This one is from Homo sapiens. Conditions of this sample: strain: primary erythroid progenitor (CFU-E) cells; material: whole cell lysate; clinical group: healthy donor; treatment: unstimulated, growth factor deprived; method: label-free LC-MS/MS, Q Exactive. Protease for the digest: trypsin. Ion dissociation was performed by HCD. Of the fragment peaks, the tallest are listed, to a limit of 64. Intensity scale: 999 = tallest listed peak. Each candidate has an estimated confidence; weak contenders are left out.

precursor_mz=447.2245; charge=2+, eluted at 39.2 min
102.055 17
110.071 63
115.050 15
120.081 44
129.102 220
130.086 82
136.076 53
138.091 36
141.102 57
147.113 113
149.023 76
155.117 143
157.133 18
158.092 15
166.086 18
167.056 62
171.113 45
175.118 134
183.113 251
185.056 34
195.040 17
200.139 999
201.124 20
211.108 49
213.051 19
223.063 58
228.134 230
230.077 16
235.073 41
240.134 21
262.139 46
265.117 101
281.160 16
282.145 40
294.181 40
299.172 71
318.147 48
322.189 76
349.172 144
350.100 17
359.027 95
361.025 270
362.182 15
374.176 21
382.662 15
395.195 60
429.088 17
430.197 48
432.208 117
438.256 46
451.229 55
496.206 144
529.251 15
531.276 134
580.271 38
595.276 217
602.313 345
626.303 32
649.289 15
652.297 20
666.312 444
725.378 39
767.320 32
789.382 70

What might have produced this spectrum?
NLAVM[Oxidation]SDK 0.99

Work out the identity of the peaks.
129.10 is y1-H2O | 130.09 is y1-NH3 | 147.11 is y1 | 171.11 is internal-AV | 200.14 is a2 | 211.11 is b2-NH3 | 228.13 is b2 | 235.07 is internal-M[Oxidation]S | 262.14 is y2 | 281.16 is b3-H2O | 282.15 is b3-NH3 | 299.17 is b3 | 318.15 is internal-AVM[Oxidation] | 349.17 is y3 | 350.10 is internal-M[Oxidation]SD | 432.21 is y4-CH4SO | 496.21 is y4 | 531.28 is y5-CH4SO | 595.28 is y5 | 602.31 is y6-CH4SO | 649.29 is y6-NH3 | 666.31 is y6

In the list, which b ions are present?
b2 and b3.

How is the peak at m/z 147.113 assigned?
At m/z 147.113 the ion is y1, which denotes the last residue (K), charge 1+.

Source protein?
Spectrin alpha chain, erythrocytic 1 (SPTA1, P02549), residues 312 to 319.

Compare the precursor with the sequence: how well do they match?
Calculated m/z 447.2235 implies an error of +2.3 ppm.